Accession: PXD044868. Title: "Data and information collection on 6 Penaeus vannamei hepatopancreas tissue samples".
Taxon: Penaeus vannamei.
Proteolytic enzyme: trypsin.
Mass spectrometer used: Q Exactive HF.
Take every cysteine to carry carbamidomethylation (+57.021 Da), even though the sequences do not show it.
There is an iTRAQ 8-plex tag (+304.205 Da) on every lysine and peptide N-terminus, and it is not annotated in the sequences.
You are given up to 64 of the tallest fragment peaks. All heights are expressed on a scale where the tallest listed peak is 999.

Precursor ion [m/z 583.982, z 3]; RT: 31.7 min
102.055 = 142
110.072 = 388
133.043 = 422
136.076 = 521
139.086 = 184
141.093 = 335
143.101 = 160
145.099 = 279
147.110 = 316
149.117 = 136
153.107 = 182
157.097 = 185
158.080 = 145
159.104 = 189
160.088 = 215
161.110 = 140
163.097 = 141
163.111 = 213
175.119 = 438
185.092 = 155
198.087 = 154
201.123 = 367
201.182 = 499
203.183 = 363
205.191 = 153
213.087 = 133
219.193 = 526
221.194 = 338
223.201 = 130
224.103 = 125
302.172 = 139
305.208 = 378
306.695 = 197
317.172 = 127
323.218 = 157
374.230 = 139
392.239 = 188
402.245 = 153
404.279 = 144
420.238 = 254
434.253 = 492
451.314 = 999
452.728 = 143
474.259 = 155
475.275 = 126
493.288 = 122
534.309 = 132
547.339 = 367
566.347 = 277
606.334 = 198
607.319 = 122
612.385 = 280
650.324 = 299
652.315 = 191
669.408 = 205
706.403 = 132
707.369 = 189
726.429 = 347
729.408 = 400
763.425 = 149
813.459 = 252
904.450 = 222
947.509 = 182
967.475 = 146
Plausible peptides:
* ELCQSVYDK (secure, 99%)
Formula: C62[13C]14H124N18[15N]2O24S
Calculated mass: 1748.9228 Da
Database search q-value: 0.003
Stretches of unproven order: Q4-V6
Assignments:
102.055 = 142 [immonium E]
110.072 = 388 [n/a]
133.043 = 422 [immonium C(cam)]
136.076 = 521 [immonium Y]
139.086 = 184 [n/a]
141.093 = 335 [n/a]
143.101 = 160 [n/a]
145.099 = 279 [n/a]
147.110 = 316 [n/a]
149.117 = 136 [n/a]
153.107 = 182 [n/a]
157.097 = 185 [n/a]
158.080 = 145 [n/a]
159.104 = 189 [n/a]
160.088 = 215 [n/a]
161.110 = 140 [n/a]
163.097 = 141 [n/a]
163.111 = 213 [n/a]
175.119 = 438 [n/a]
185.092 = 155 [n/a]
198.087 = 154 [n/a]
201.123 = 367 [n/a]
201.182 = 499 [n/a]
203.183 = 363 [n/a]
205.191 = 153 [n/a]
213.087 = 133 [n/a]
219.193 = 526 [n/a]
221.194 = 338 [n/a]
223.201 = 130 [n/a]
224.103 = 125 [n/a]
302.172 = 139 [n/a]
305.208 = 378 [n/a]
306.695 = 197 [n/a]
317.172 = 127 [n/a]
323.218 = 157 [n/a]
374.230 = 139 [n/a]
392.239 = 188 [n/a]
402.245 = 153 [n/a]
404.279 = 144 [n/a]
420.238 = 254 [n/a]
434.253 = 492 [b1]
451.314 = 999 [y1]
452.728 = 143 [n/a]
474.259 = 155 [n/a]
475.275 = 126 [n/a]
493.288 = 122 [n/a]
534.309 = 132 [n/a]
547.339 = 367 [b2]
566.347 = 277 [y2]
606.334 = 198 [n/a]
607.319 = 122 [n/a]
612.385 = 280 [n/a]
650.324 = 299 [y8-NH3++]
652.315 = 191 [n/a]
669.408 = 205 [n/a]
706.403 = 132 [n/a]
707.369 = 189 [b3]
726.429 = 347 [n/a]
729.408 = 400 [y3]
763.425 = 149 [n/a]
813.459 = 252 [n/a]
904.450 = 222 [b5-H2O]
947.509 = 182 [n/a]
967.475 = 146 [n/a]